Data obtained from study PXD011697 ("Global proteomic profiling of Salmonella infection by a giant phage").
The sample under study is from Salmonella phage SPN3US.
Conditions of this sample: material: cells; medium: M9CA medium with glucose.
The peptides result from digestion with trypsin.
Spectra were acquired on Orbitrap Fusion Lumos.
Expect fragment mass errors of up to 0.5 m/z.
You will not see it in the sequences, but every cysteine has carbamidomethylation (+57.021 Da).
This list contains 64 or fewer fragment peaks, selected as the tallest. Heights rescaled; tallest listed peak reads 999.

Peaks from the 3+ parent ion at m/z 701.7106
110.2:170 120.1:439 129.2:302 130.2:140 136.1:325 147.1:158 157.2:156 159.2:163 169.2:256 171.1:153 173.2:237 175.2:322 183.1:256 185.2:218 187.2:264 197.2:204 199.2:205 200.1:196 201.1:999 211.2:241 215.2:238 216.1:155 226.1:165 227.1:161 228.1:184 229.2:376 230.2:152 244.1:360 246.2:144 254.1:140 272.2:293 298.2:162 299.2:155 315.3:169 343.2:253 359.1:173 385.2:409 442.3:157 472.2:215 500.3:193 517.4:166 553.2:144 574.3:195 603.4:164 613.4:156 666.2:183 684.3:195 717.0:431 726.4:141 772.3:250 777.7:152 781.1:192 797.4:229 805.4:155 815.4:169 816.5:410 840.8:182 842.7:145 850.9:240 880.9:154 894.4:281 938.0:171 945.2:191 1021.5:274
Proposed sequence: DLNEAQLNALSHALLDIPR
Posterior probability: 0.99
Mods: none; Chemical formula: C91H151N27O30; Monoisotopic mass: 2102.1120 Da; Precursor error: -1.0 ppm; Explained intensity: 39%; Bond coverage: 13 of 18; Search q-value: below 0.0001
Peak labels:
m/z 175.2: y1
m/z 272.2: y2
m/z 385.2: y3
m/z 500.3: y4
m/z 613.4: y5
m/z 726.4: y6
m/z 797.4: y7
m/z 603.4: y11^2
m/z 717.0: y13^2
m/z 781.1: y14^2
m/z 816.5: y15^2
m/z 880.9: y16^2
m/z 938.0: y17^2
m/z 229.2: b2
m/z 343.2: b3
m/z 472.2: b4
m/z 157.2: y1-H2O
m/z 254.1: y2-H2O
m/z 201.1: a2
m/z 315.3: a3
m/z 110.2: immonium H